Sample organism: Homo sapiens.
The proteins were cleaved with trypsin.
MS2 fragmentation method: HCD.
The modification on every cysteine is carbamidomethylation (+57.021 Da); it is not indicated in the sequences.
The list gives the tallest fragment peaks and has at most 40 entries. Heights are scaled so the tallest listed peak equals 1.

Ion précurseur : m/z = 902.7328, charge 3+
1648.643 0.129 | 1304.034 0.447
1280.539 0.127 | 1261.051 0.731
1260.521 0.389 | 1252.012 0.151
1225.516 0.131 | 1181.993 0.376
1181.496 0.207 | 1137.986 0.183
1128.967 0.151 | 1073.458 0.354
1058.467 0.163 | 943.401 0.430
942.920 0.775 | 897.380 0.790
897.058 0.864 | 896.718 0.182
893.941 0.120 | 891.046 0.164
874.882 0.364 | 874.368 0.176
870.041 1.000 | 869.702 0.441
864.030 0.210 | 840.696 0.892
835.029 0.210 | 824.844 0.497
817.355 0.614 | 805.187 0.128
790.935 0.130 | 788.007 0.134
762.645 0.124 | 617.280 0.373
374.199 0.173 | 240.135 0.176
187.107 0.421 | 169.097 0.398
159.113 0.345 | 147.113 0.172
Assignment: VSASSENFHVGENDENQDRGNWSK, 0.99
Mass error: +2.3 ppm; Matched intensity: 68%; Measured neutral mass: 2705.177 Da; Residues whose order the peaks leave open: A3-S4, N7-F8, G11-D14, E15-D18, G20-S23
Identified fragments: y(1) (147.113); a(2) (159.113); b(2)-H2O (169.097); b(2) (187.107); b(3)-H2O (240.135); y(6)++ (374.199); y(10)++ (617.280); y(14)++ (824.844); y(22)+++ (840.696); y(23)+++ (869.702); y(23)+++ M+1 (870.041); y(15)++ (874.368); p-H2O+++ (896.718); p-NH3+++ (897.058); y(16)++ (942.920); b(19)++ (1058.467); y(18)++ (1073.458); y(19)-H2O++ (1128.967); y(19)++ (1137.986); y(20)++ (1181.496); y(20)++ M+1 (1181.993); y(22)-NH3++ (1252.012); y(22)++ (1260.521); b(23)++ (1280.539); y(23)++ (1304.034)